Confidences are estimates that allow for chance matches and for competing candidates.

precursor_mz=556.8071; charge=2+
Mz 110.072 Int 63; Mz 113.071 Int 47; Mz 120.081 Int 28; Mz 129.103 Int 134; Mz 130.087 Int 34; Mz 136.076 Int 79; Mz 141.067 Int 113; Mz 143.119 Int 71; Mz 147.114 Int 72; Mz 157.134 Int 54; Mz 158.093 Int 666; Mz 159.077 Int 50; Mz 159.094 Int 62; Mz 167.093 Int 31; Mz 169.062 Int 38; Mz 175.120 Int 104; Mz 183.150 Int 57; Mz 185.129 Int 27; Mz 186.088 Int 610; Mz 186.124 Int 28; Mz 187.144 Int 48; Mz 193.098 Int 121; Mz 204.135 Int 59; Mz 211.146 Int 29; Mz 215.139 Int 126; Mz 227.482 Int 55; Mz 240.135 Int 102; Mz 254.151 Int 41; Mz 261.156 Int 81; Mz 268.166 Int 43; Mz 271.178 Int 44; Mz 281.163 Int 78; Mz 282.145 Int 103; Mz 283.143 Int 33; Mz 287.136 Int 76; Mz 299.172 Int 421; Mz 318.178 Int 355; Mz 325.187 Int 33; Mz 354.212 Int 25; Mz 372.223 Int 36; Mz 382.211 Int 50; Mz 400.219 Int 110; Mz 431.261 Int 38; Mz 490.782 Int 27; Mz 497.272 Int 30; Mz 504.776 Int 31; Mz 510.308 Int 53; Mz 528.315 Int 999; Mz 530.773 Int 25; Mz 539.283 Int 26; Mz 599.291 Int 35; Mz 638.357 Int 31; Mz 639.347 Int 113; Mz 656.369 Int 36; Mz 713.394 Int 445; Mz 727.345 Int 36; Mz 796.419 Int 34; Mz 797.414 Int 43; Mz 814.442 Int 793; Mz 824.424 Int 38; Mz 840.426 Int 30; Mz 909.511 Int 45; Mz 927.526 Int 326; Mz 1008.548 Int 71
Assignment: NALTGQPIGGGK 0.99
PTMs: none
Order not shown by the fragments: N1-A2
Peak annotations:
129.103: y1-H2O+
130.087: y1-NH3+
141.067: internal-TG-H2O
147.114: y1+
157.134: internal-AL-CO
158.093: a2+
159.077: internal-TG
169.062: b2-NH3+
183.150: internal-PI-CO
185.129: internal-AL
186.088: b2+
186.124: y2-H2O+
187.144: internal-LT-CO
204.135: y2+
211.146: internal-PI
215.139: internal-LT
261.156: y3+
268.166: internal-PIG
271.178: a3+
281.163: b3-H2O+
282.145: b3-NH3+
283.143: internal-GQP
287.136: internal-TGQ
299.172: b3+
318.178: y4+
325.187: internal-PIGG
372.223: a4+
382.211: b4-H2O+
400.219: b4+
431.261: y5+
490.782: y11-H2O++
528.315: y6+
639.347: y7-NH3+
656.369: y7+
713.394: y8+
797.414: y9-NH3+
814.442: y9+
909.511: y10-H2O+
927.526: y10+

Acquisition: The sample was digested using trypsin. MS instrument: Q Exactive HF | fragmentation: HCD.